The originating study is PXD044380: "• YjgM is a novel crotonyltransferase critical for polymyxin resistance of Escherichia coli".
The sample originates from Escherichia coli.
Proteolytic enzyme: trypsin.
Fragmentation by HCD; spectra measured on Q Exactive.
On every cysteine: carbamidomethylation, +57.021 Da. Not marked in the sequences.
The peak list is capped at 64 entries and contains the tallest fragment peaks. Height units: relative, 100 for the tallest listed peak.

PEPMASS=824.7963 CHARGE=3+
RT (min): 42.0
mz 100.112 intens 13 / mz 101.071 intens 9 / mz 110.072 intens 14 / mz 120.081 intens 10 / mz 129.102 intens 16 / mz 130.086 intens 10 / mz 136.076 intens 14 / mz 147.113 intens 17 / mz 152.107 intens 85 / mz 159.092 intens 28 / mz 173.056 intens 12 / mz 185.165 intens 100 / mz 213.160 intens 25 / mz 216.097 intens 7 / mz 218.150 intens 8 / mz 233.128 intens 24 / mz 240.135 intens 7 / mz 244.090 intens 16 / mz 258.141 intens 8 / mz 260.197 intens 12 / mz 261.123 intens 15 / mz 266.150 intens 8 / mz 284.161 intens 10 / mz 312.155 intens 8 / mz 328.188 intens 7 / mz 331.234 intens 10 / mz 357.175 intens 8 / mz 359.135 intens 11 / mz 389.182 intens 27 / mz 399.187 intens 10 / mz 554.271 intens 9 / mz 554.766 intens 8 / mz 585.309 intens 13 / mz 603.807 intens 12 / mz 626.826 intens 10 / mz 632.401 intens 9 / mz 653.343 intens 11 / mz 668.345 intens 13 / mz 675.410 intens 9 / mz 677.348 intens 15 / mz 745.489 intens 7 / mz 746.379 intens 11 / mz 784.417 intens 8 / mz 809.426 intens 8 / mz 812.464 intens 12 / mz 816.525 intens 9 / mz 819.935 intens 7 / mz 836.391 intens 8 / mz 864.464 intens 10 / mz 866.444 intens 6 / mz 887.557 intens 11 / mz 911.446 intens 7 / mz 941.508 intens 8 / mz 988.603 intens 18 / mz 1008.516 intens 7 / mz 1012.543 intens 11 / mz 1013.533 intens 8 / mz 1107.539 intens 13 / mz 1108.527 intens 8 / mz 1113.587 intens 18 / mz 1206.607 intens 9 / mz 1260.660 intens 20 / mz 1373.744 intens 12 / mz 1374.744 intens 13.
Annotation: y1 +K 147.113; y2 +A 218.150; y3 +L 331.234; y6 +TTV 632.401; y7 +I 745.489; y8 +A 816.525; y9 +A 887.557; y10 +T 988.603; b3 +VGT 258.141; b11++ 585.309; b17++ 864.464; y1-NH3 130.086; b3-H2O 240.135; b12-H2O++ 626.826; b13-H2O++ 677.348; b15-H2O++ 784.417; b16-H2O++ 819.935; b20-NH3++ 1013.533; a2 129.102; H immonium 110.072
Call: VGTIGHVDHGK[Crotonyl]TTLTAAITTVLAK (40%)
Neutral mass: 2471.367 Da